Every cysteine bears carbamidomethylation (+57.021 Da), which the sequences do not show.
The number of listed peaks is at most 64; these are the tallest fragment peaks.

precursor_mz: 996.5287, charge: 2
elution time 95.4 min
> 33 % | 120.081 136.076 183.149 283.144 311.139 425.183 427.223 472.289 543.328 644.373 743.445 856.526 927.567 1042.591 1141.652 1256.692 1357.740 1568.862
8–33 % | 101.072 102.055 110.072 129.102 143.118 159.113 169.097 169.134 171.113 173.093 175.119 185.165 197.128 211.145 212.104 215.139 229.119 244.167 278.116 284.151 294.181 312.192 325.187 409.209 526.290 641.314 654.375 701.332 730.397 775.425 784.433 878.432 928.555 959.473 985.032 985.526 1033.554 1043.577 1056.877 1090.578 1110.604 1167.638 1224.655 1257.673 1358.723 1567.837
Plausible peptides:
#1 FYNPLTDVDALVTAPISR - near certain
Modifications: none
Formula: C91H142N22O28
Monoisotopic mass: 1991.0364 Da
Precursor mass error: +3.2 ppm
Cleavages seen: 13 of 17
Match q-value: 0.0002
Order taken from the database: F1-Y2, P4-L5, P15-S17
Fragment matches: 120.081 -> imm. F, 136.076 -> imm. Y, 169.097 -> int AP, 173.093 -> int TA, 175.119 -> y1, 183.149 -> int PL-28, 197.128 -> int LT-18, 211.145 -> int PL, 212.104 -> int NP, 215.139 -> int LT, 278.116 -> int YN, 283.144 -> a2, 294.181 -> int PLT-18, 311.139 -> b2, 312.192 -> int PLT, 325.187 -> int NPL, 425.183 -> b3, 427.223 -> int PLTD, 472.289 -> y4, 526.290 -> y5-17, 543.328 -> y5, 641.314 -> int PLTDVD, 644.373 -> y6, 743.445 -> y7, 775.425 -> y15-18^2, 784.433 -> y15^2, 856.526 -> y8, 927.567 -> y9, 1042.591 -> y10, 1141.652 -> y11, 1256.692 -> y12, 1357.740 -> y13

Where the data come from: The material is from Marchantia polymorpha. The proteins had been digested by trypsin. Tandem mass spectra were obtained on Q Exactive by means of HCD fragmentation.